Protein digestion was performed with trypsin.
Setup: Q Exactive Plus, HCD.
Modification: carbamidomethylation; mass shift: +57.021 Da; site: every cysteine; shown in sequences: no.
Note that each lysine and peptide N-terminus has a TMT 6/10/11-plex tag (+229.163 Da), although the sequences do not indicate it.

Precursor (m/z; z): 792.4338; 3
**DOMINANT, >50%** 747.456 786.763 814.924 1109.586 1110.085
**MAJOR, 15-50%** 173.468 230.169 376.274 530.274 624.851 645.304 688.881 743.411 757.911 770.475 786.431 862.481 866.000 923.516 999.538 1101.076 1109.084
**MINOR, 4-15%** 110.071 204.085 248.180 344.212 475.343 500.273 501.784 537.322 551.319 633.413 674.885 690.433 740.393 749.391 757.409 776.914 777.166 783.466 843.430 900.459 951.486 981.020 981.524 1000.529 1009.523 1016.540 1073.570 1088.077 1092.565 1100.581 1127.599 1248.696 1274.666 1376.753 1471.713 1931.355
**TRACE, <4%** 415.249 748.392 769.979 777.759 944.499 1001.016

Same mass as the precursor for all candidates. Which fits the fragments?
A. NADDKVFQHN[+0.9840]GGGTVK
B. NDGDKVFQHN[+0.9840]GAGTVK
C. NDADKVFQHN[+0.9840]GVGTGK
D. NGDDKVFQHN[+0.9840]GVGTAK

Answer: A
Matches (b and y ions) = 28 for A, 7 for B, 24 for C and 4 for D.

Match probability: 99%
Assignments: 376.274 (y1+), 475.343 (y2+), 633.413 (y4+), 690.433 (y5+), 747.456 (y6+), 862.481 (y7+), 999.538 (y8+), 500.273 (y8++), 1127.599 (y9+), 1274.666 (y10+), 866.000 (y12++), 923.516 (y13++), 981.020 (y14++), 1016.540 (y15++), 344.212 (b1+), 415.249 (b2+), 530.274 (b3+), 645.304 (b4+), 501.784 (b5++), 551.319 (b6++), 1248.696 (b7+), 624.851 (b7++), 1376.753 (b8+), 688.881 (b8++), 757.409 (b9++), 814.924 (b10++), 843.430 (b11++), 900.459 (b13++), 981.524 (y8-H2O+), 1109.586 (y9-H2O+), 786.431 (prec-H2O+++), 786.763 (prec-NH3+++), 110.071 (imm. H), 230.169 (cleaved tag), 757.911 (b9++ isotope)